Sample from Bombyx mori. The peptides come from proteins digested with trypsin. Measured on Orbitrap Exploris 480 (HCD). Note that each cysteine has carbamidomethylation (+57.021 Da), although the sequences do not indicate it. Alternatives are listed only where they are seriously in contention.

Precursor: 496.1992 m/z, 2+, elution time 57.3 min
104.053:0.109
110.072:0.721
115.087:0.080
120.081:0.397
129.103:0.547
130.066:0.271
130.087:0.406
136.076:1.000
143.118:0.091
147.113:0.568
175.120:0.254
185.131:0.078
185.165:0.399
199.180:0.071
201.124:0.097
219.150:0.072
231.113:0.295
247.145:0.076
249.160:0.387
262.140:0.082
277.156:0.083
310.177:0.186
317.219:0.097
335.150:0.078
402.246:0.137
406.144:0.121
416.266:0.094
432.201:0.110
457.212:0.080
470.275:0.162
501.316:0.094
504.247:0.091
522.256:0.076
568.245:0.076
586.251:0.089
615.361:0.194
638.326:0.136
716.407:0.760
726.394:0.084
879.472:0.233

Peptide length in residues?
The peptide is 7 residues long.

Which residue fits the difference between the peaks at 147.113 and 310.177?
The spacing of 163.064 matches tyrosine (Y), whose residue mass is 163.063.

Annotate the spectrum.
136.076 [imm. Y]; 147.113 [y(1)]; 129.103 [y(1)-H2O]; 130.087 [y(1)-NH3]; 120.081 [imm. F]; 231.113 [a(2)]; 310.177 [y(2)]; 406.144 [b(3)]; 104.053 [imm. M]; 586.251 [y(4)]; 457.212 [y(3)]; 522.256 [y(4)-CH4SO]; 568.245 [y(4)-H2O]

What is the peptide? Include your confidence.
* [Gln->pyro-Glu]-QFM[Oxidation]EM[Oxidation]YK, confident, 99%
Probable co-eluting peptide: LYTNVLNR/2 at m/z 496.78, with 175.120 [y(1)]; 277.156 [b(2)]; 402.246 [y(3)]; 501.316 [y(4)]; 615.361 [y(5)]; 716.407 [y(6)]; 879.472 [y(7)]